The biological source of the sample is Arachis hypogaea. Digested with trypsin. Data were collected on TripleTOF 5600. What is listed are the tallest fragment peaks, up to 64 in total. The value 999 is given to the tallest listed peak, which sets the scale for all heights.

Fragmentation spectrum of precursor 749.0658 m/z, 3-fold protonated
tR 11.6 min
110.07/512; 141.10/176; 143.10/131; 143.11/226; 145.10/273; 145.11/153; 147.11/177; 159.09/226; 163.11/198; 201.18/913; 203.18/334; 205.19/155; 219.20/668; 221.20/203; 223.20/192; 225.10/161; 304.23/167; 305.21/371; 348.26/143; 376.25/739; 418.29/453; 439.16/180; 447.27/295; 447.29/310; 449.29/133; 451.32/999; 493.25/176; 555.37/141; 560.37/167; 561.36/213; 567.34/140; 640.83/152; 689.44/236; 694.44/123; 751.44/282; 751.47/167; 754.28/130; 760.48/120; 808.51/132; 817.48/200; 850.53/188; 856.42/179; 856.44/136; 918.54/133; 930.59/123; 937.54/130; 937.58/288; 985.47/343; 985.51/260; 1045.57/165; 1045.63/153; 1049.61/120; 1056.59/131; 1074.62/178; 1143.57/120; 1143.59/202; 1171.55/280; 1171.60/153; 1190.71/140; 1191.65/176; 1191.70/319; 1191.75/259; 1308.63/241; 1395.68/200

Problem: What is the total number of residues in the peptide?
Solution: 15 residues.

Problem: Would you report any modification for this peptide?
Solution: Yes (an iTRAQ 8-plex tag on the N-terminus and an iTRAQ 8-plex tag on K15).

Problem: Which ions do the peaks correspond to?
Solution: 110.07 = H immonium, 159.09 = W immonium, 305.21 = whole tag, 418.29 = b1, 439.16 = HEGD internal, 451.32 = y1, 493.25 = b6^2, 555.37 = b2, 694.44 = y4, 751.47 = y5, 850.53 = y6, 856.44 = b5, 937.58 = y7, 985.47 = b6, 1056.59 = y8-18, 1074.62 = y8, 1143.57 = a7, 1171.55 = b7, 1308.63 = b8, 1395.68 = b9

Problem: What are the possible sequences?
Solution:
  (itraq8)-LHEGDEWHSVGGSVK(itraq8) (99%)

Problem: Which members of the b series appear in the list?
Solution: b1, b2, b5, b6, b7, b8 and b9.

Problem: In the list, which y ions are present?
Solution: y1, y4, y5, y6, y7 and y8.

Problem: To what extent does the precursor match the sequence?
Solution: Since the calculated m/z is 749.0656, the error works out to +0.3 ppm.

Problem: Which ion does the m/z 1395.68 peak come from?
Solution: The peak at m/z 1395.68 is the ion b9, which here means the first 9 residues (LHEGDEWHS), charge 1+.